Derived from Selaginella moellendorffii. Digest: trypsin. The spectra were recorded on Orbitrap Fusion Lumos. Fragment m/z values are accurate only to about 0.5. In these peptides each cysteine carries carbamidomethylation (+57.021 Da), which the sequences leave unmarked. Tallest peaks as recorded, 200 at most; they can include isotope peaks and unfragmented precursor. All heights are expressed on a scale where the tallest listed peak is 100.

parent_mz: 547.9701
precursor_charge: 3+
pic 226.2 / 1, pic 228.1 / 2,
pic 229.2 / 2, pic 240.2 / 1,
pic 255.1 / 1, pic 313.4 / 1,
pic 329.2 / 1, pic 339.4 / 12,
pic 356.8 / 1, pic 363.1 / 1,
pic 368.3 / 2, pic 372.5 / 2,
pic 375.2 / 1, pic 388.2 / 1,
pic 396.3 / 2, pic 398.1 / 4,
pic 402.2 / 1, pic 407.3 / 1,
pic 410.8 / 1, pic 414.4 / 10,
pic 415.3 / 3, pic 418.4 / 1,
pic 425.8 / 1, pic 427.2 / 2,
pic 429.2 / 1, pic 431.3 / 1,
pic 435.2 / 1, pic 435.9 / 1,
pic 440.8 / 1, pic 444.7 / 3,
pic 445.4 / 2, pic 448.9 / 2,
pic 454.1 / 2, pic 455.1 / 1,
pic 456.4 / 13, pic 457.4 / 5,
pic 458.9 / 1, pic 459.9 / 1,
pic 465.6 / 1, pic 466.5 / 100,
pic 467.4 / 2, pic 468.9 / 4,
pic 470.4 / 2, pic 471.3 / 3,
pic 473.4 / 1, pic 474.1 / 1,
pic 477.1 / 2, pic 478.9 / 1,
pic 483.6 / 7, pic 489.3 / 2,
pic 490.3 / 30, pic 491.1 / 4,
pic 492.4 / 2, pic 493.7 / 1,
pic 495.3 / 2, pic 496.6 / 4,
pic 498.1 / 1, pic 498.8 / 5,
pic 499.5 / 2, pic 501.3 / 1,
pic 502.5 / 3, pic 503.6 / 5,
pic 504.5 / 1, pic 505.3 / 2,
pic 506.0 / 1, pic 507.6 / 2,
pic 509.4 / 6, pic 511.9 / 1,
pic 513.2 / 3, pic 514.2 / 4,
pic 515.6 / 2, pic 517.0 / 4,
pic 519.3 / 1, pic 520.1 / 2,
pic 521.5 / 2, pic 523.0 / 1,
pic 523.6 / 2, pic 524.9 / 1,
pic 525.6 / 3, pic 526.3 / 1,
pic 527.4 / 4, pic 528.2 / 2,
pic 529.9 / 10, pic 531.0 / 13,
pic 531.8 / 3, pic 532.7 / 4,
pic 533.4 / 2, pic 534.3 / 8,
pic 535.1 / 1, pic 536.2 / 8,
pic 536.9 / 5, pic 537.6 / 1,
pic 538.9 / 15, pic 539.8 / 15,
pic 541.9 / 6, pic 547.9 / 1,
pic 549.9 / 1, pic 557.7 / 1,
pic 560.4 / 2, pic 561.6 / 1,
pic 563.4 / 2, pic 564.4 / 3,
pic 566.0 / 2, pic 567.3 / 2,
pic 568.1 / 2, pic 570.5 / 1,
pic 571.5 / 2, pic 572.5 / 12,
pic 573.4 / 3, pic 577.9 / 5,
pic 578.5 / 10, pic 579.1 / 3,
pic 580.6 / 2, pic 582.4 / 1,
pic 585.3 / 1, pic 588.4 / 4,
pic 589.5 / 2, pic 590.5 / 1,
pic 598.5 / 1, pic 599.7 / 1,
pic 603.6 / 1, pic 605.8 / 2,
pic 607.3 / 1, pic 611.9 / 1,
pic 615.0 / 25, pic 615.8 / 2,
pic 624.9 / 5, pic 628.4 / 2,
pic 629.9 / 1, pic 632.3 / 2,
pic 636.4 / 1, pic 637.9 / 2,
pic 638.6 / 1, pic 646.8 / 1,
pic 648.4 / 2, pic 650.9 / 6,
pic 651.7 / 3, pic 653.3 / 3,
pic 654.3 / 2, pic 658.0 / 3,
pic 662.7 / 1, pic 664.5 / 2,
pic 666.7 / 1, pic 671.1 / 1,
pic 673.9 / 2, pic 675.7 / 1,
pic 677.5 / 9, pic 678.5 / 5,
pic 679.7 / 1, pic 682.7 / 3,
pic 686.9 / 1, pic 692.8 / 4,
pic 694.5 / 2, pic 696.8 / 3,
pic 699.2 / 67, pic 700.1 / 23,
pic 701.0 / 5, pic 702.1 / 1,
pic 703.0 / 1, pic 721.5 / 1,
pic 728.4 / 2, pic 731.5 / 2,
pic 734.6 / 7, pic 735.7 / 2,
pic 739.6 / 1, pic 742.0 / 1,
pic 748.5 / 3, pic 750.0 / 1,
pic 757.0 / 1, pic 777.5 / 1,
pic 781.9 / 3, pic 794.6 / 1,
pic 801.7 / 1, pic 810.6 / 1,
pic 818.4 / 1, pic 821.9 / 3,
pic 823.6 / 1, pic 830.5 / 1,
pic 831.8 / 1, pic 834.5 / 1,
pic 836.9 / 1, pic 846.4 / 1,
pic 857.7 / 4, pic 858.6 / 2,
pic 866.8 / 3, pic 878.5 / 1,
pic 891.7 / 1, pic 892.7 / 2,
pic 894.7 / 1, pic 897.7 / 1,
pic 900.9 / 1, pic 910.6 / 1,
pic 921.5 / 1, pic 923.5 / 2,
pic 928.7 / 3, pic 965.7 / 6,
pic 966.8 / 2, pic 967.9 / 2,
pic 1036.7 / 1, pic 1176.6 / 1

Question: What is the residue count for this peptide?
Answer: 18 residues.

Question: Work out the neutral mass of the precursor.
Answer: 1640.888 Da, from (m/z − 1.00728) × 3.

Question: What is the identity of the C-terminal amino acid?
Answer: Lysine [K].

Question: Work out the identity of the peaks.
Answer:
509.4 → y5
677.5 → y7 +PA
339.4 → y7^2
615.0 → y13^2
699.2 → y15^2 +PA
466.5 → y15^3
734.6 → y16^2 +A
490.3 → y16^3
414.4 → b5
965.7 → b11
415.3 → b5 13C
678.5 → y7 13C
966.8 → b11 13C

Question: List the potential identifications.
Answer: SSAPAPSKPAAPAPAPPK
Posterior probability: 99%

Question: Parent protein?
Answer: Uncharacterized protein (SELMODRAFT_417769, D8S3K0), residues 5 to 22.

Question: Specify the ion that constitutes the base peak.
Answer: The ion at m/z 466.5 is y15^3, corresponding to the last 15 residues (PAPSKPAAPAPAPPK), charge 3+.